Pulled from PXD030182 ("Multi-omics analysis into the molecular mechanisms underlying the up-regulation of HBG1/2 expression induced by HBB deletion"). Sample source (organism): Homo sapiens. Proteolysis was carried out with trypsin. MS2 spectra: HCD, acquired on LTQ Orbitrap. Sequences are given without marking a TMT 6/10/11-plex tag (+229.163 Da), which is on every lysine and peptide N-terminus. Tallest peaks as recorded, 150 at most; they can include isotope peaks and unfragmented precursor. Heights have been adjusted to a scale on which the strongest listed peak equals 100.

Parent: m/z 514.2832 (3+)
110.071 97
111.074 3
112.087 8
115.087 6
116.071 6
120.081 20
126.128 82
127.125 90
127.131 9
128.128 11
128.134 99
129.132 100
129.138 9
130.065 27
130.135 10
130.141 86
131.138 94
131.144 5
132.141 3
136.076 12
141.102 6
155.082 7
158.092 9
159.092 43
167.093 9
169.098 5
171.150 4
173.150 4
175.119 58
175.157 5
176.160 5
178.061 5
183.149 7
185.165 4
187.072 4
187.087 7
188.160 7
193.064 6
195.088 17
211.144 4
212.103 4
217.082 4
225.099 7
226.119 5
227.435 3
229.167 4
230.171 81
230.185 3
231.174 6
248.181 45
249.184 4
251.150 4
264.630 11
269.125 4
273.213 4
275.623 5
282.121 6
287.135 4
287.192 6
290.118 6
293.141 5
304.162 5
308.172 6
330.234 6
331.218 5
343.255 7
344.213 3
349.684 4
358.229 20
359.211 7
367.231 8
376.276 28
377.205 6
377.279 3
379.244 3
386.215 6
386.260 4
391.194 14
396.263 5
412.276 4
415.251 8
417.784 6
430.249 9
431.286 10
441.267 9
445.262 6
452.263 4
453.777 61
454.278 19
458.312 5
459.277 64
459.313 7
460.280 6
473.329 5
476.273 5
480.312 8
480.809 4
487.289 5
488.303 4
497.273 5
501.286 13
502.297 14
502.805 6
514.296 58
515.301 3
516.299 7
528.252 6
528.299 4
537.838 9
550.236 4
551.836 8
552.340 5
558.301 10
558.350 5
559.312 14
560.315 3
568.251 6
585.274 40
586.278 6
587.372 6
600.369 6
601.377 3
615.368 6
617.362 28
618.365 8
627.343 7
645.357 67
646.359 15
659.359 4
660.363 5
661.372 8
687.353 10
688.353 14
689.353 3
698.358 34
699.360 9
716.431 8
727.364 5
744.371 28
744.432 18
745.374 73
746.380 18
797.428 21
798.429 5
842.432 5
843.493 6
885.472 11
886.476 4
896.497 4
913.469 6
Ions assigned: y1+ +R at 175.119; y2+ +E at 304.162; y3+ +S at 391.194; y4+ +H at 528.252; y4++ at 264.630; y5+ +G at 585.274; y5++ at 293.141; y6+ +L at 698.358; y6++ at 349.684; y7+ +V at 797.428; y8+ +V at 896.497; b1+ +G at 287.192; b2+ +A at 358.229; b3+ +T at 459.277; b4+ +W at 645.357; b5+ +V at 744.432; b6+ +V at 843.493; y1-NH3+ at 158.092; y2-NH3+ at 287.135; y5-NH3+ at 568.251; b3-H2O+ at 441.267; b4-H2O+ at 627.343; a2+ at 330.234; a3+ at 431.286; a4+ at 617.362; a5+ at 716.431; GH-CO internal at 167.093; GH internal at 195.088; SE internal at 217.082; HS internal at 225.099; GHS internal at 282.121; LGH internal at 308.172; imm. H at 110.071; imm. R-NH3 at 112.087; imm. W at 159.092; tag ion at 230.171; tag reporter at 126.128; tag reporter at 127.125; tag reporter at 127.131; tag reporter at 128.128; tag reporter at 128.134; tag reporter at 129.132; tag reporter at 129.138; tag reporter at 130.135; tag reporter at 130.141; tag reporter at 131.138; tag reporter at 131.144; imm. H 13C at 111.074; tag reporter 13C at 132.141; tag ion 13C at 231.174; b3+ 13C at 460.280; y5+ 13C at 586.278; a4+ 13C at 618.365; b4+ 13C at 646.359; y6+ 13C at 699.360; y7+ 13C at 798.429
Assignment: GATWVVLGHSER
Probability: 0.90
Modifications: only the fixed ones
Chemical formula: C66[13C]4H110N19[15N]O19
Matched intensity: 62%
Bond coverage: 11 of 11
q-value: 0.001
Source protein: Triosephosphate isomerase (TPI1, P60174)
Protein positions: 88-99
Neutral mass: 1539.828 Da
Order not fixed by the main ion series: none